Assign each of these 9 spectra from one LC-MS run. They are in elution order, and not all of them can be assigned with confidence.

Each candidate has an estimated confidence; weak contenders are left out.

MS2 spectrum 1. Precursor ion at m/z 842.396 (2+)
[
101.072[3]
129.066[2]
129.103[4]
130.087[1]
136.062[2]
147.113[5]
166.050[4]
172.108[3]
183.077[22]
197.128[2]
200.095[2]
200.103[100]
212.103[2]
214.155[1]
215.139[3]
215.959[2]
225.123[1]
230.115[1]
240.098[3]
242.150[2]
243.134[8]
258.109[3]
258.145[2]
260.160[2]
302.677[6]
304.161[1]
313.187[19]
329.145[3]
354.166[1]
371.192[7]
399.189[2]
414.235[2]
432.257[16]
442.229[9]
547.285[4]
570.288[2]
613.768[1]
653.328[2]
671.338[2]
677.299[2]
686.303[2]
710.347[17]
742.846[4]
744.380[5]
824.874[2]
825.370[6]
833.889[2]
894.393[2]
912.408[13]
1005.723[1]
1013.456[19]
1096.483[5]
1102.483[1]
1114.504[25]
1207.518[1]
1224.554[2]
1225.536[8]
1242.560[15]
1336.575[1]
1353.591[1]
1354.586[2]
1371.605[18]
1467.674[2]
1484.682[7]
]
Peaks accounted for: -
What it could be: no peptide assigned

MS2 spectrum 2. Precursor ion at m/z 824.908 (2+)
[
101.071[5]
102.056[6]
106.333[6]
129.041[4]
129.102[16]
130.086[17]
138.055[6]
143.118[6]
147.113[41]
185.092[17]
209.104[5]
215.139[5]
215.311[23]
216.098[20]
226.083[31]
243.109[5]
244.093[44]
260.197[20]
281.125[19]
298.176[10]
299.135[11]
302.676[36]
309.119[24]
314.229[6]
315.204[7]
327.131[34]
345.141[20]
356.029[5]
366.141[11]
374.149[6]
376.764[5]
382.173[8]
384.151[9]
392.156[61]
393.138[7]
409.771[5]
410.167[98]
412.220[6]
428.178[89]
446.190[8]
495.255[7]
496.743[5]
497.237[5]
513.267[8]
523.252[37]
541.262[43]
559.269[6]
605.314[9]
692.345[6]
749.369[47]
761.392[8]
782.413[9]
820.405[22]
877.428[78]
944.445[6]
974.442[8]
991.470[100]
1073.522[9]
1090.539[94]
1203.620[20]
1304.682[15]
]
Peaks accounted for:
y1	147.113
y2	260.197
y5	605.314
y6	692.345
y7	749.369
y8	820.405
y9	877.428
y10	991.470
y11	1090.539
y12	1203.620
y13	1304.682
b2	244.093
b3	345.141
b4	446.190
b5	559.269
y1-H2O	129.102
y1-NH3	130.086
y10-NH3	974.442
y11-NH3	1073.522
b2-H2O	226.083
b3-H2O	327.131
b4-H2O	428.178
b5-H2O	541.262
a1	102.056
a2	216.098
int. TI	215.139
int. NGA	243.109
What it could be:
1) ENTTIVNGAGSSED(me)IK [60%]
2) ENTTIVNGAGSSE(me)DIK [30%]
Too few site-determining ions to place the modification firmly.

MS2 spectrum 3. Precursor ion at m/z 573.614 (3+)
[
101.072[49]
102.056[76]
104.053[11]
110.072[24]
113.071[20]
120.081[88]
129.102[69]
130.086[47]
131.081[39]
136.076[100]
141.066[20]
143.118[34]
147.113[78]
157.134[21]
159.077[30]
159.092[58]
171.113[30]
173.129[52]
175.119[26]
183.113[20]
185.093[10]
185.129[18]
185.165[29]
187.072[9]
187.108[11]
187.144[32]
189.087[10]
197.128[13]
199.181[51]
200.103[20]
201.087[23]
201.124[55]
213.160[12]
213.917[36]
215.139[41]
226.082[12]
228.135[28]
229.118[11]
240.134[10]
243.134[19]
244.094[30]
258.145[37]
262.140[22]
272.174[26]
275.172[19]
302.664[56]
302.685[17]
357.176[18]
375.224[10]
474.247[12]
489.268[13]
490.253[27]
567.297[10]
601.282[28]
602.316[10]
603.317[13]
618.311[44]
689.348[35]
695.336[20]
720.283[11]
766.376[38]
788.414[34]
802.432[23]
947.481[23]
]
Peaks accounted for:
y1	147.113
y2	262.140
y3	375.224
y4	490.253
y5	618.311
y7	788.414
b2	159.077
y1-H2O	129.102
y1-NH3	130.086
y5-NH3	601.282
b2-H2O	141.066
a2	131.081
Imm-Q	101.072
Imm-E	102.056
What it could be:
1) GTSAQELNEGLQDLDK via the M+1 peak [85%]
Molecular formula: C70H116N20O30
Backbone bonds with an ion: 7 of 15

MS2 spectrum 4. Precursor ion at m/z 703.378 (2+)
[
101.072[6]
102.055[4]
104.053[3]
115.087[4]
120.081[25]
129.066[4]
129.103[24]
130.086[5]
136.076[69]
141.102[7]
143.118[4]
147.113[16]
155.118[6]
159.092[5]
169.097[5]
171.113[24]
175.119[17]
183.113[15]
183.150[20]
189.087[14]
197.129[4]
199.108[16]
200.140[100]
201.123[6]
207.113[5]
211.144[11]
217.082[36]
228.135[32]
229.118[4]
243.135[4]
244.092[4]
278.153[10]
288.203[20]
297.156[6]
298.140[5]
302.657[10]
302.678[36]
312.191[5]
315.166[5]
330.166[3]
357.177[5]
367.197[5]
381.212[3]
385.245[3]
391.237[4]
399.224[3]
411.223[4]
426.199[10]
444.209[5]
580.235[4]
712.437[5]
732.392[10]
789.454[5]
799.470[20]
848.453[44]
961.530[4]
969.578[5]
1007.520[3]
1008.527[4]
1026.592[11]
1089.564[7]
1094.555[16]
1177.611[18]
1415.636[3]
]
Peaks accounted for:
y1	147.113
y3	367.197
y8	848.453
y9	961.530
y11	1177.611
b2	228.135
b3	315.166
b4	444.209
y1-H2O	129.103
y1-NH3	130.086
b3-H2O	297.156
b3-NH3	298.140
b4-H2O	426.199
a2	200.140
int. AG-CO	101.072
int. AG	129.066
int. PA-CO	141.102
int. PA	169.097
int. IS-H2O	183.113
int. IP-CO	183.150
int. SE-CO	189.087
int. IS	201.123
int. IP	211.144
int. SE	217.082
int. EI	243.135
int. ISE	330.166
int. EIPA	411.223
Imm-E	102.055
Imm-Y	136.076
What it could be:
1) NISEIPAELAGYK via the M+1 peak [99%]
Molecular formula: C63H101N15O21
Backbone bonds with an ion: 6 of 12

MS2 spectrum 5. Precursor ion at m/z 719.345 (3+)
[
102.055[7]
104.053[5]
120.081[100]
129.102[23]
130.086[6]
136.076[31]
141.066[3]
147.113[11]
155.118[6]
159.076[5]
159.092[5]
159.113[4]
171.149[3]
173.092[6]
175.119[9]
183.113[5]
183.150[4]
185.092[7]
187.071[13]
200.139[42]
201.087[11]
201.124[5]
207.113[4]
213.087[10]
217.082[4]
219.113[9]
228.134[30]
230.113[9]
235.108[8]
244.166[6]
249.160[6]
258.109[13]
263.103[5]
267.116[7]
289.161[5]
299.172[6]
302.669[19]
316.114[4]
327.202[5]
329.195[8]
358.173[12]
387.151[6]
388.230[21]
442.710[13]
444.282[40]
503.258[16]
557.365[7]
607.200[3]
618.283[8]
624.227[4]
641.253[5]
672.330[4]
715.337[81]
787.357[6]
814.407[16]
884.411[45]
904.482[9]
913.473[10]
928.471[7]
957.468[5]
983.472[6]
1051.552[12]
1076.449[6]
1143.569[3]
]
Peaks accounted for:
y1	175.119
y3	289.161
y4	388.230
y5	503.258
y6	618.283
y7++	358.173
y8	814.407
y9	913.473
b2	228.134
b3	299.172
b10-H2O	1076.449
a2	200.139
int. EG-CO	159.076
int. AT	173.092
int. PD-CO	185.092
int. EG	187.071
int. SF-CO	207.113
int. PD	213.087
int. ES	217.082
int. SF	235.108
int. EEG	316.114
int. DDVG	387.151
Imm-E	102.055
Imm-F	120.081
Imm-Y	136.076
What it could be:
1) NLATEEGYESFVVPDDVGGR via the M+2 peak [99%]
Molecular formula: C93H140N24O35
Backbone bonds with an ion: 10 of 19

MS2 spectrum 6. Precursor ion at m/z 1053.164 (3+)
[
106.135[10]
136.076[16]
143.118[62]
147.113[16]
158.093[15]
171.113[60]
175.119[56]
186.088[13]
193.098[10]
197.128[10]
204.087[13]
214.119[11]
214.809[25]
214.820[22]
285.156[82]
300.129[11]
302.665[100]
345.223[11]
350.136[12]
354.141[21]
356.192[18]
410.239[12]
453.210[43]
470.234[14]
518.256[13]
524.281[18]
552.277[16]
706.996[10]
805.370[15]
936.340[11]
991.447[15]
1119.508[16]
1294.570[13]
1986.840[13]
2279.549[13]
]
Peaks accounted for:
y1	175.119
y4	518.256
y7	805.370
y8	991.447
y9	1119.508
b2	171.113
b3	285.156
b4	356.192
b6	470.234
y1-NH3	158.093
b6-NH3	453.210
b7-NH3	552.277
a2	143.118
int. NA	186.088
int. VN	214.119
int. NAGG	300.129
What it could be:
1) AVNAGGVATSGLEMSQNAEHLQWSAEEVDR via the M+1 peak [90%]
Molecular formula: C131H206N40O49S
Backbone bonds with an ion: 9 of 29

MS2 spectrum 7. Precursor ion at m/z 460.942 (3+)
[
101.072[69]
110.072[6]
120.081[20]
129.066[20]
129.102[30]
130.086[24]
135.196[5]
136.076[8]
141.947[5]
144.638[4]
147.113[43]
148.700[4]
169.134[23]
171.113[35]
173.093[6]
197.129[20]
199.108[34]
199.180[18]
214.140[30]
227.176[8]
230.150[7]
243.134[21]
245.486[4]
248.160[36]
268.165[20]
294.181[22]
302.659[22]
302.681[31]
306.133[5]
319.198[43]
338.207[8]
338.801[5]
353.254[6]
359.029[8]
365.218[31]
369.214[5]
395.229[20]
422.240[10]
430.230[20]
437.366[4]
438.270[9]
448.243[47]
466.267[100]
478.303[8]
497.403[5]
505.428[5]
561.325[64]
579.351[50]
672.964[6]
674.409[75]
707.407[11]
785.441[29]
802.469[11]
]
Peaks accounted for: -
What it could be: no confident match

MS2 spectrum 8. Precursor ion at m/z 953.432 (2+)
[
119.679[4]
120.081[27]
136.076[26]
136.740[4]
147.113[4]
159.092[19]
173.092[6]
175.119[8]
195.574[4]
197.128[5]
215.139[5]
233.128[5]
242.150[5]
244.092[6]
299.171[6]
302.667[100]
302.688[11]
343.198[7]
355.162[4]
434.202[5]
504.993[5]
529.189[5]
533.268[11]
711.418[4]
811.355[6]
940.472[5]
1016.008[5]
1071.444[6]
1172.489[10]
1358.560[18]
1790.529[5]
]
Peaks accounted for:
y1	175.119
y4	533.268
y6	811.355
y8	1071.444
y9	1172.489
y10	1358.560
b3	242.150
b4	343.198
int. IT-H2O	197.128
int. IT	215.139
int. DQ	244.092
Imm-F	120.081
Imm-Y	136.076
Imm-W	159.092
What it could be:
1) GAITGFWTEMYDQTER via the M+1 peak [99%]
Molecular formula: C84H121N21O28S
Backbone bonds with an ion: 8 of 15

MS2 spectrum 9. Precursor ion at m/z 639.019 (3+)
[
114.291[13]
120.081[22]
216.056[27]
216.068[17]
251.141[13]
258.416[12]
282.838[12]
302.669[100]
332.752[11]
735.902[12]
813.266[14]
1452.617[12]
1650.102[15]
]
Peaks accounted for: -
What it could be: not identified

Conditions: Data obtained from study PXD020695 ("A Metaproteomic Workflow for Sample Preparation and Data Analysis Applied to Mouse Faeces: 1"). Methodological study of metaproteomics on mouse faeces, assessing sample preparation (with or without low speed centrifugation to remove debris) and data analysis strategies such as metagenome-derived versus single-organism databases and one- versus two-step searches. Metaproteome results are compared with metagenome taxonomy and function. Sample details: organism: mouse gut metagenome; material: faeces. The protein sample was treated with trypsin for digestion. Acquired on Q Exactive HF with HCD.